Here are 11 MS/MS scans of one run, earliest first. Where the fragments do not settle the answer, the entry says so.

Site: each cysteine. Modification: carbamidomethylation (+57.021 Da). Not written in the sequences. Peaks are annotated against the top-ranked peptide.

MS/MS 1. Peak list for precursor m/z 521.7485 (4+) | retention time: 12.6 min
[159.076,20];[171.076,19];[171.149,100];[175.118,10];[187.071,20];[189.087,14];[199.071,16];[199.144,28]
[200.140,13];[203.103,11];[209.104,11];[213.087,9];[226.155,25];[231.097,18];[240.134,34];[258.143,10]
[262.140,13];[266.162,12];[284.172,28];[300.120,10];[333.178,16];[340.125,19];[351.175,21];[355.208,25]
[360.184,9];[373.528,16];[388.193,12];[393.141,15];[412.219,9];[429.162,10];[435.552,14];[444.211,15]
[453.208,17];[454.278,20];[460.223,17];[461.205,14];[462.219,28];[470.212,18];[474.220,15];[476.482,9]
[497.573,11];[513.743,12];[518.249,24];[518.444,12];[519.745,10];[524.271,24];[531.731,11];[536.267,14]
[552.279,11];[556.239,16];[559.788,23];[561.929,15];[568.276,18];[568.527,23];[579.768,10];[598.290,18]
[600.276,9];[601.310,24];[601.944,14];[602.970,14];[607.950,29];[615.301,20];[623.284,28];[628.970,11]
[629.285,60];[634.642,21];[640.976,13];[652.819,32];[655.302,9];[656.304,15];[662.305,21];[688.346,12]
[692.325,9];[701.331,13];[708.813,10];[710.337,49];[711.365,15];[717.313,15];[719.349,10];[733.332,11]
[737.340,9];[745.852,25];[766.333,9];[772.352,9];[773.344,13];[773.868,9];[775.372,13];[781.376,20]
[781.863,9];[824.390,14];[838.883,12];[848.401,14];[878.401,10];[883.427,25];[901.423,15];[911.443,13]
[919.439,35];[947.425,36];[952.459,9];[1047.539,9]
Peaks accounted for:
284.172  y2
355.208  y3
454.278  y4
601.310  y5
688.346  y6
775.372  y7
388.193  y7++
947.425  y9
474.220  y9++
531.731  y10++
717.313  y13++
773.868  y14++
561.929  y15+++
600.276  y16+++
629.285  y17+++
662.305  y18+++
199.144  b2
655.302  b12++
266.162  y2-H2O
883.427  y9-CH4SO
708.813  y13-NH3++
733.332  b14-H2O++
171.149  a2
340.125  int. SDH
453.208  int. SDHL
Potential peptides: {"VVSDHLKENN[+0.9840]GDSSM[+15.9949]VAHK": 0.98}

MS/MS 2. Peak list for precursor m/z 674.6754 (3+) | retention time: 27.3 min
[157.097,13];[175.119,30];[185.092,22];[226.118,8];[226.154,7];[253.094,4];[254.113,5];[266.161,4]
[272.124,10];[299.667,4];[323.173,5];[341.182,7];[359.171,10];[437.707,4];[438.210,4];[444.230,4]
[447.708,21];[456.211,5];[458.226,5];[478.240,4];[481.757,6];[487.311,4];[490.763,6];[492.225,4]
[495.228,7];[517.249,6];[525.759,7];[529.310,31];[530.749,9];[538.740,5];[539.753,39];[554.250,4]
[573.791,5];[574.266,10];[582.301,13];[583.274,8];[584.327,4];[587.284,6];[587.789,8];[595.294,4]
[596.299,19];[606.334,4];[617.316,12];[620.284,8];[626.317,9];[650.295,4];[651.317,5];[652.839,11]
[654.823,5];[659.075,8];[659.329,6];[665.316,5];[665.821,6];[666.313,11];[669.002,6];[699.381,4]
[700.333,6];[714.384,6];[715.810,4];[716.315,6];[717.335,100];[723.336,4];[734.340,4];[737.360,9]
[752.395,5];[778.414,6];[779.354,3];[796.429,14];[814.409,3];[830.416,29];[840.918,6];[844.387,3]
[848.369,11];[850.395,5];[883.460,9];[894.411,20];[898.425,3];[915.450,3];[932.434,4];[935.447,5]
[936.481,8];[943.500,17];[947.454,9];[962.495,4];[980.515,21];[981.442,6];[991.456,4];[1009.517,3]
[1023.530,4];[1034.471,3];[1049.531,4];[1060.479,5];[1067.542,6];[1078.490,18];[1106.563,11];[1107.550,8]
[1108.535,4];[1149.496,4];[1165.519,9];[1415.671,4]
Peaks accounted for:
175.119  y1
492.225  y4
620.284  y5
717.335  y6
359.171  y6++
830.416  y7
943.500  y8
1106.563  y9
1415.671  y12
840.918  y14++
898.425  y15++
226.154  b2
341.182  b3
478.240  b4
606.334  b5
915.450  b8
458.226  b8++
1078.490  b9
539.753  b9++
596.299  b10++
652.839  b11++
323.173  b3-H2O
1060.479  b9-H2O
530.749  b9-H2O++
587.284  b10-H2O++
587.789  b10-NH3++
226.118  int. PQ
253.094  int. DH
266.161  int. HK
438.210  int. HKN[+0.9840]G
Potential peptides: {"KPDHKN[+0.9840]GHYIIPQMADR isolated at M+1": 0.90}

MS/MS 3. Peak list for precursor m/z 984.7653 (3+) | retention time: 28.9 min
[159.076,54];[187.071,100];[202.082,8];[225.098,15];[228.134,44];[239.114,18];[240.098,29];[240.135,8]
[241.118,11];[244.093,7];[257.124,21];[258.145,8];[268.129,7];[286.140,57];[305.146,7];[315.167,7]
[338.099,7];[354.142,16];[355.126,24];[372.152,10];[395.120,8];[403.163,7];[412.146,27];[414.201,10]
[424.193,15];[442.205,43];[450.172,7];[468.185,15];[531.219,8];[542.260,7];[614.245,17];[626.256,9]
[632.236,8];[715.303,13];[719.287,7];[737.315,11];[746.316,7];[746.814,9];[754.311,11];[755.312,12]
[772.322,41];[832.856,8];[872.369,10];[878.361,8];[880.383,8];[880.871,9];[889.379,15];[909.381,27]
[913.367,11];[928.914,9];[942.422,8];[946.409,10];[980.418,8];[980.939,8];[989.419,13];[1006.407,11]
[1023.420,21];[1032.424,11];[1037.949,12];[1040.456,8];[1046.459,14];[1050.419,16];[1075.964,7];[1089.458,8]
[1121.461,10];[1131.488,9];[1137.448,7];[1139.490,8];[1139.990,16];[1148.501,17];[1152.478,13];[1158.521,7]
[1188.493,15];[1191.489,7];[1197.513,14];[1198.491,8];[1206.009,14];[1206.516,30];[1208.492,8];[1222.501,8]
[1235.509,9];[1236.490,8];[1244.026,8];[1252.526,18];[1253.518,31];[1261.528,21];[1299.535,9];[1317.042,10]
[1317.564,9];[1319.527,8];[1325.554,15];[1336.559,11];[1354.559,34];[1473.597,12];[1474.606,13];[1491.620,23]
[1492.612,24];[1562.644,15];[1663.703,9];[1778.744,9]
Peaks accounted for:
305.146  y3
442.205  y4
614.245  y6
715.303  y7
772.322  y8
909.381  y9
1023.420  y10
1152.478  y11
1253.518  y12
1354.559  y13
1491.620  y14
746.316  y14++
1562.644  y15
1663.703  y16
889.379  y17++
1046.459  y20++
1148.501  y22++
1206.009  y23++
187.071  b2
286.140  b3
414.201  b4
542.260  b5
424.193  y4-H2O
754.311  y8-H2O
1006.407  y10-NH3
1235.509  y12-H2O
1236.490  y12-NH3
1336.559  y13-H2O
1473.597  y14-H2O
1474.606  y14-NH3
737.315  y14-H2O++
880.383  y17-H2O++
880.871  y17-NH3++
980.418  y19-H2O++
1037.949  y20-NH3++
1139.490  y22-H2O++
1139.990  y22-NH3++
1197.513  y23-NH3++
1261.528  y24-NH3++
1325.554  y25-NH3++
268.129  b3-H2O
1158.521  b11-NH3
159.076  a2
258.145  a3
202.082  int. NS
225.098  int. HS
228.134  int. VQ
239.114  int. HT
244.093  int. QD
257.124  int. QQ
315.167  int. NSL
372.152  int. QQD
746.814  y14++ isotope
1206.516  y23++ isotope
1492.612  y14 isotope
Potential peptides: {"DAVQQDGFNSLNTAHTTENHGTGN[+0.9840]HSAQ": 0.98}

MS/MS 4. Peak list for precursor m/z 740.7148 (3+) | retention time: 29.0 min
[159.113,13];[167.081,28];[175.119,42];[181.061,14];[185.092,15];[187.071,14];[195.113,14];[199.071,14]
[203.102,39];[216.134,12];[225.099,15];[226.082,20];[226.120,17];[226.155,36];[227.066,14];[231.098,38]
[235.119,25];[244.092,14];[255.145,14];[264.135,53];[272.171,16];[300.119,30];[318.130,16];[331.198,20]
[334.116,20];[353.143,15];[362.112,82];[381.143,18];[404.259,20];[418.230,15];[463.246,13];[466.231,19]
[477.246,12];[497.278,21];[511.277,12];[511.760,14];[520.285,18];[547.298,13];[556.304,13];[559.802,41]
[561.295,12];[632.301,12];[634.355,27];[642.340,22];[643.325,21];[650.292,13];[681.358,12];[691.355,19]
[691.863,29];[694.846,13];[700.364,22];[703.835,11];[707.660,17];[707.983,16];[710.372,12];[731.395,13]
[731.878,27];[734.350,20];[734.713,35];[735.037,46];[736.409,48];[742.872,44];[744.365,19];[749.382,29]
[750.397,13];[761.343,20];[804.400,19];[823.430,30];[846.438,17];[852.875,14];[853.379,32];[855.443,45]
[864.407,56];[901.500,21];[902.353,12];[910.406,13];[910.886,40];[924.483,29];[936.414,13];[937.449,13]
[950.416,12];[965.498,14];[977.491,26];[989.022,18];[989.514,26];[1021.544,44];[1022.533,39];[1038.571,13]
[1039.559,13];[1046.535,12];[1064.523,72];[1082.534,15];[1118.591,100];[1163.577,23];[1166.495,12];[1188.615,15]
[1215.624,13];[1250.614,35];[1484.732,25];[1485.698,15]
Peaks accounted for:
404.259  y3
634.355  y5
749.382  y6
864.407  y7
977.491  y8
1064.523  y9
1163.577  y10
1250.614  y11
1484.732  y13
742.872  y13++
855.443  y15++
989.022  y18++
1046.535  y19++
244.092  b2
736.409  b7
734.350  y13-NH3++
846.438  y15-H2O++
226.082  b2-H2O
227.066  b2-NH3
381.143  b4-NH3
477.246  b9-NH3++
734.713  p-H2O+++
735.037  p-NH3+++
547.298  int. PKPHS
Potential peptides: {"QDGPLPKPHSVSLN[+0.9840]DTETRK": 0.99}

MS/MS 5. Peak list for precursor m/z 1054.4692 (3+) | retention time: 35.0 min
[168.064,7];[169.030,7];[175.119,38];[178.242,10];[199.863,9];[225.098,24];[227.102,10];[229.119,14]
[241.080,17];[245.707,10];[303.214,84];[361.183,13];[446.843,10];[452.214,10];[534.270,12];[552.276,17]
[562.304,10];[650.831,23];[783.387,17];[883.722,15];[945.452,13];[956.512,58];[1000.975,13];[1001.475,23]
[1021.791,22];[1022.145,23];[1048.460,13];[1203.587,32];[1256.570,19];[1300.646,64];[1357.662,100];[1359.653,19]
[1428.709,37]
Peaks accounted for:
175.119  y1
303.214  y2
562.304  y5
1203.587  y11
1300.646  y12
650.831  y12++
1357.662  y13
1428.709  y14
783.387  y15++
229.119  b2
552.276  b5
534.270  b5-H2O
1048.460  p-NH3+++
225.098  int. SH
Potential peptides: {"LDVSHSDTEES[+79.9663]VTDHAGPPSSELQGSDKR isolated at M+1": 0.30, "LDVSHSDT[+79.9663]EESVTDHAGPPSSELQGSDKR isolated at M+1": 0.20, "LDVSHS[+79.9663]DTEESVTDHAGPPSSELQGSDKR isolated at M+1": 0.20, "LDVSHSDTEESVT[+79.9663]DHAGPPSSELQGSDKR isolated at M+1": 0.15}

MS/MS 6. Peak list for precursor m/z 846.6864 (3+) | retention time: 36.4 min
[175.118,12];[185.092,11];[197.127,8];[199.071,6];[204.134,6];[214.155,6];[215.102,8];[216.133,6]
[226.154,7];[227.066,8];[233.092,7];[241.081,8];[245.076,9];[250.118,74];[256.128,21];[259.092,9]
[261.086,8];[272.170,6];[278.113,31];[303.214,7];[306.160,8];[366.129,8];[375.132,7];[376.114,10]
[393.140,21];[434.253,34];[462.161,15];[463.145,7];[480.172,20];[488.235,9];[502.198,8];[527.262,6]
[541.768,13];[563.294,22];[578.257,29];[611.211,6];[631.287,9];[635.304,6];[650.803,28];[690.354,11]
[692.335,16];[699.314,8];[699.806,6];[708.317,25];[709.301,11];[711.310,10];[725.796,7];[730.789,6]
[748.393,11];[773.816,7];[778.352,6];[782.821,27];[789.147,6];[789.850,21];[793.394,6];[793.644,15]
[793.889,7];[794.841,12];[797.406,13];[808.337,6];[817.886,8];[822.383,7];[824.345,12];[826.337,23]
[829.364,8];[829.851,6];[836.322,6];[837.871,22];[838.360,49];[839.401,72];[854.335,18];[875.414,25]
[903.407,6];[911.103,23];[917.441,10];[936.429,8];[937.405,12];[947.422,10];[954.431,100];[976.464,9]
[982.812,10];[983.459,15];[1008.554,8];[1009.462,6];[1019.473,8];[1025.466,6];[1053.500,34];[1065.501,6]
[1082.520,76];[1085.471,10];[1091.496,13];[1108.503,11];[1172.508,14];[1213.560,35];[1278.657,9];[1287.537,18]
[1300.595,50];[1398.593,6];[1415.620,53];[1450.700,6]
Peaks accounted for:
578.257  y5
709.301  y6
1108.503  y10
215.102  b2
375.132  b3
216.133  y2-H2O
1091.496  y10-NH3
903.407  y18-H3PO4++
Potential peptides: {"VDCTASGAENSGS[+79.9663]LGKVDMPCSSK isolated at M+1": 0.35, "VDCTASGAENS[+79.9663]GSLGKVDMPCSSK isolated at M+1": 0.15}

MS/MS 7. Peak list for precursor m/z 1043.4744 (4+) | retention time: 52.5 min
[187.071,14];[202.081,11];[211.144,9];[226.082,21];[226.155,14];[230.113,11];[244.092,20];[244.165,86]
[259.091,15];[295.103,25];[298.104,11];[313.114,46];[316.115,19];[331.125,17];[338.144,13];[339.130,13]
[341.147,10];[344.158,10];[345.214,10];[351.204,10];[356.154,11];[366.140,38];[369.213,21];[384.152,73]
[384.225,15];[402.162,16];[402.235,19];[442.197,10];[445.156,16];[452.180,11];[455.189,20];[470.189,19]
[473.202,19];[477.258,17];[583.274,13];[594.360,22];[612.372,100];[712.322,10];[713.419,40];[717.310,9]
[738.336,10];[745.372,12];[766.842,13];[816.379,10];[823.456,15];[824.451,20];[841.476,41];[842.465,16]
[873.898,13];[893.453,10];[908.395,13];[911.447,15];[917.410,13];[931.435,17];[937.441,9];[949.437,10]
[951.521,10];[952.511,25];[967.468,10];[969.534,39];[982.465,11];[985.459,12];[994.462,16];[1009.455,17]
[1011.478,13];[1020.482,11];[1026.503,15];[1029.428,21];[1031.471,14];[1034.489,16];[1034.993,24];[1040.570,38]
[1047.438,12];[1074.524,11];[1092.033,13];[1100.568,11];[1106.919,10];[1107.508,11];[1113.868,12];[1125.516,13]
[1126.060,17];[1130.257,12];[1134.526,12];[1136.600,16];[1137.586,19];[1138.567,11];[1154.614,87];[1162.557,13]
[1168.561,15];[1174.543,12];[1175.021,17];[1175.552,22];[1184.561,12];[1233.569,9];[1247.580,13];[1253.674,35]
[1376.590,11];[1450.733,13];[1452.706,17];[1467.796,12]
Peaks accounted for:
244.165  y2
345.214  y3
402.235  y4
612.372  y6
713.419  y7
841.476  y8
969.534  y9
1040.570  y10
1154.614  y11
1253.674  y12
1467.796  y14
911.447  y25+++
1233.569  y33+++
244.092  b2
331.125  b3
402.162  b4
473.202  b5
1047.438  b10
226.155  y2-H2O
384.225  y4-H2O
594.360  y6-H2O
823.456  y8-H2O
824.451  y8-NH3
951.521  y9-H2O
952.511  y9-NH3
1136.600  y11-H2O
1137.586  y11-NH3
226.082  b2-H2O
313.114  b3-H2O
384.152  b4-H2O
455.189  b5-H2O
949.437  b10-H3PO4
1029.428  b10-H2O
1174.543  b12-H3PO4
202.081  int. NS
211.144  int. PL
230.113  int. QT
259.091  int. EE
344.158  int. NSAA
369.213  int. TPLG
Potential peptides: {"ENSAAPS[+79.9663]PGRPQS[+79.9663]AS[+79.9663]PAKEEQKSETLVNAQQTPLGTPK": 0.20, "ENSAAPS[+79.9663]PGRPQSAS[+79.9663]PAKEEQKS[+79.9663]ETLVNAQQTPLGTPK": 0.10, "ENSAAPSPGRPQS[+79.9663]AS[+79.9663]PAKEEQKS[+79.9663]ETLVNAQQTPLGTPK": 0.05, "ENSAAPS[+79.9663]PGRPQSAS[+79.9663]PAKEEQKSET[+79.9663]LVNAQQTPLGTPK": 0.05}

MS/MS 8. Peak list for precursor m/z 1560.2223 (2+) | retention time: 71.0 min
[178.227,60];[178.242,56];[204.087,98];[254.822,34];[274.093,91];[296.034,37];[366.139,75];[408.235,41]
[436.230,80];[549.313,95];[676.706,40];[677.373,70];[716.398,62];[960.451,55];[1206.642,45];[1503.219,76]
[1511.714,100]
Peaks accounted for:
716.398  y6
960.451  y8
436.230  b4
549.313  b5
677.373  b6
408.235  a4
Potential peptides: {"AVQHLQT[+79.9663]ISNLSENQASEEEDELGELR": 0.15, "AVQHLQTISNLSENQAS[+79.9663]EEEDELGELR": 0.15, "AVQHLQTISNLS[+79.9663]ENQASEEEDELGELR": 0.15, "AVQHLQTIS[+79.9663]NLSENQASEEEDELGELR": 0.10}

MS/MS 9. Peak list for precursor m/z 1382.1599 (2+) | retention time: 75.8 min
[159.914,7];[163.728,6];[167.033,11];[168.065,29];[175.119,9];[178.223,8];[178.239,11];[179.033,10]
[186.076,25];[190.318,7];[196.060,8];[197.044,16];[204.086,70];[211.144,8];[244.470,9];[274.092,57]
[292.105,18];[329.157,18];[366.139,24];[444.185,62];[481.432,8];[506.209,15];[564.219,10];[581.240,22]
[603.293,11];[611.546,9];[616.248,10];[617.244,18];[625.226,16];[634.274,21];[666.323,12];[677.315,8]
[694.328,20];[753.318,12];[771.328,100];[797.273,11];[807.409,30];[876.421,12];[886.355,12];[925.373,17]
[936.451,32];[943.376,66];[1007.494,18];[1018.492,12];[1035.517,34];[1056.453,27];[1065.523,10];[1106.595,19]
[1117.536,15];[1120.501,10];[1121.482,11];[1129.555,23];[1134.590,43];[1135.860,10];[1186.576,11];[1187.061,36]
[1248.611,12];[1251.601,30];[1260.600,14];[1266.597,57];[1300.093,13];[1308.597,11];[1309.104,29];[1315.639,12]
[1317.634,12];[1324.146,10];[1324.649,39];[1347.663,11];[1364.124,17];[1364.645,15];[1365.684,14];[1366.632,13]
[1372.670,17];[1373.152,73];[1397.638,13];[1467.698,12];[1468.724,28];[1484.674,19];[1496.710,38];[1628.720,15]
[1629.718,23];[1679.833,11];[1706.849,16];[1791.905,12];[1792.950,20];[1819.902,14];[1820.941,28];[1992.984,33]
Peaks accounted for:
506.209  y4
634.274  y5
771.328  y6
886.355  y7
943.376  y8
1056.453  y9
1266.597  y11
1397.638  y12
1484.674  y13
1628.720  y15
1324.146  y24++
329.157  b3
444.185  b4
581.240  b5
694.328  b6
807.409  b7
936.451  b8
1035.517  b9
1134.590  b10
1365.684  b13
1496.710  b14
1706.849  b16
1186.576  b22++
1308.597  b24++
616.248  y5-H2O
617.244  y5-NH3
753.318  y6-H2O
925.373  y8-H2O
1315.639  y24-NH3++
564.219  b5-NH3
1018.492  b9-NH3
1347.663  b13-H2O
1300.093  b24-NH3++
1106.595  a10
1468.724  a14
1372.670  p-H2O++
1373.152  p-NH3++
211.144  int. PL
1309.104  b24++ isotope
1324.649  y24++ isotope
1629.718  y15 isotope
Potential peptides: {"DGRDHIIEVVGSSMPLIGDHQDEDK isolated at M+1": 0.99}

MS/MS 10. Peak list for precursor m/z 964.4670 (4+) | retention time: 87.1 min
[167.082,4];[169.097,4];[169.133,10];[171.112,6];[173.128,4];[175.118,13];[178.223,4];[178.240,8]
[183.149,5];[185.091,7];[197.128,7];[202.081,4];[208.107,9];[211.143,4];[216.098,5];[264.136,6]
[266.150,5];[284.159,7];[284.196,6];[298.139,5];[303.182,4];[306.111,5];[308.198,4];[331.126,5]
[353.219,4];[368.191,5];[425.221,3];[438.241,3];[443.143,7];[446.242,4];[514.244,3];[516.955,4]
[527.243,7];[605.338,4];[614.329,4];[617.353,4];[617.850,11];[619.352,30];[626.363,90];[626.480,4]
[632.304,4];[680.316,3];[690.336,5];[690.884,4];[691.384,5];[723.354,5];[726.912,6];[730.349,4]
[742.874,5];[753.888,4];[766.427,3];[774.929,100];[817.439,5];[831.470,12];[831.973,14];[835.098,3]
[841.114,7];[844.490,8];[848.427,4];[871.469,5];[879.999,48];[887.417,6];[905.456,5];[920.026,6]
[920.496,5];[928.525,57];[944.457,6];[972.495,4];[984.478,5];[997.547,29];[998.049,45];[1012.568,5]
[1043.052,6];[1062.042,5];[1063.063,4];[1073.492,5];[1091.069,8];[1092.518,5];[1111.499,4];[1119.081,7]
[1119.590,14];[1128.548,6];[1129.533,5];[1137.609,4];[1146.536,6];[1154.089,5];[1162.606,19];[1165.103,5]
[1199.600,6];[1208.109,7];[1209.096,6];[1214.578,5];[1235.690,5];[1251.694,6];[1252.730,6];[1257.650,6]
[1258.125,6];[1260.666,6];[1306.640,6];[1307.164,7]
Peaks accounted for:
175.118  y1
844.490  y8
626.363  y12++
690.884  y13++
774.929  y15++
516.955  y15+++
831.470  y16++
879.999  y17++
928.525  y18++
619.352  y18+++
1306.640  y25++
171.112  b2
284.196  b3
1146.536  b12
617.353  y12-H2O++
617.850  y12-NH3++
1043.052  y20-H2O++
1208.109  y24-H3PO4++
1257.650  y25-H3PO4++
353.219  b4-H2O
944.457  b10-H2O
167.082  int. PS-H2O
169.097  int. PA
169.133  int. PV-CO
183.149  int. PL-CO
185.091  int. PS
197.128  int. PV
211.143  int. PL
216.098  int. SQ
266.150  int. SPV-H2O
284.159  int. SPV
298.139  int. PAE
308.198  int. PPL
331.126  int. SQN[+0.9840]
691.384  y13++ isotope
831.973  y16++ isotope
Potential peptides: {"GLLSQN[+0.9840]GSFGPSPVS[+79.9663]GGECSPPLPAEPPGRPLSATLSR": 0.75, "GLLSQNGSFGPSPVSGGECS[+79.9663]PPLPAEPPGRPLSATLSR isolated at M+1": 0.10}

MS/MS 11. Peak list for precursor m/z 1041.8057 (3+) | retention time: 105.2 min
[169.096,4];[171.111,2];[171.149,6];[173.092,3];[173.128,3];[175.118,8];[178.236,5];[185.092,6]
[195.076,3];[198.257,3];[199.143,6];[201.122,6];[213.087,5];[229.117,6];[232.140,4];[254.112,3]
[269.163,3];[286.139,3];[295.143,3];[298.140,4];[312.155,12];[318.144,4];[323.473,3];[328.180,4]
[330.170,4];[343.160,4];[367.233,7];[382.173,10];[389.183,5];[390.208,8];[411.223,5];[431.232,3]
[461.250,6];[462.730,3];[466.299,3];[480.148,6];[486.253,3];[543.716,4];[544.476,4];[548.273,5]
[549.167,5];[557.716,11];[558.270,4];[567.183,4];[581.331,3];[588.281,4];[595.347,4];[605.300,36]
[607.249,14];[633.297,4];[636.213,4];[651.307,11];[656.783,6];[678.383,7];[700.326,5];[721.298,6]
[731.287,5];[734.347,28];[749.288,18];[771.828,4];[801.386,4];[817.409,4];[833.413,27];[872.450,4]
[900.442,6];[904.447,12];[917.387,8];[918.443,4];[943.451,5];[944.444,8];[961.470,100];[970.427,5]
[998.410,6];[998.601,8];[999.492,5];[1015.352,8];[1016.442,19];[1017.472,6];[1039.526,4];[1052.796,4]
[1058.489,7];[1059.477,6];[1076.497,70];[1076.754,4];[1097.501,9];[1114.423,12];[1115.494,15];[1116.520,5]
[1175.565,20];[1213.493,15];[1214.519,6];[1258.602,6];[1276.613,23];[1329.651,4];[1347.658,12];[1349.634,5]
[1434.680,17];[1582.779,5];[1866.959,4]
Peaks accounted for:
175.118  y1
232.140  y2
390.208  y4
461.250  y5
548.273  y6
605.300  y7
734.347  y8
833.413  y9
904.447  y10
961.470  y11
1076.497  y12
1175.565  y13
588.281  y13++
1276.613  y14
1347.658  y15
1434.680  y16
185.092  b2
480.148  b4
567.183  b5
1015.352  b9
1114.423  b10
1213.493  b11
943.451  y11-H2O
944.444  y11-NH3
1058.489  y12-H2O
1059.477  y12-NH3
1258.602  y14-H2O
1329.651  y15-H2O
254.112  b3-H3PO4
382.173  b4-H3PO4
549.167  b5-H2O
749.288  b7-H3PO4
1016.442  b10-H3PO4
169.096  int. PA
171.111  int. AV
171.149  int. VV-CO
173.092  int. AT
173.128  int. TV-CO
199.143  int. VV
201.122  int. TV
229.117  int. VE
286.139  int. VEG
343.160  int. VN[+0.9840]GA
367.233  int. PAVV
466.299  int. PAVVV
595.347  int. PAVVVE
Potential peptides: {"SPS[+79.9663]QSS[+79.9663]LPAVVVETFSATVN[+0.9840]GAVEGSAGTGR": 0.90}

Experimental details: The biological material was derived from Mus musculus. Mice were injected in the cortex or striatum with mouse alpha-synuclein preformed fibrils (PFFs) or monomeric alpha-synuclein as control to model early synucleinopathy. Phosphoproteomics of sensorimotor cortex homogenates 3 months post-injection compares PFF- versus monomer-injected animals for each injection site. The sample: strain: C57; material: sensorimotor cortex homogenate; treatment: alpha-synuclein preformed fibrils; time: 3 months post-injection; extract: phosphopeptide enrichment (PolyMAC). The protein sample was treated with trypsin for digestion. Fragmentation: HCD; instrument: Orbitrap Fusion Lumos.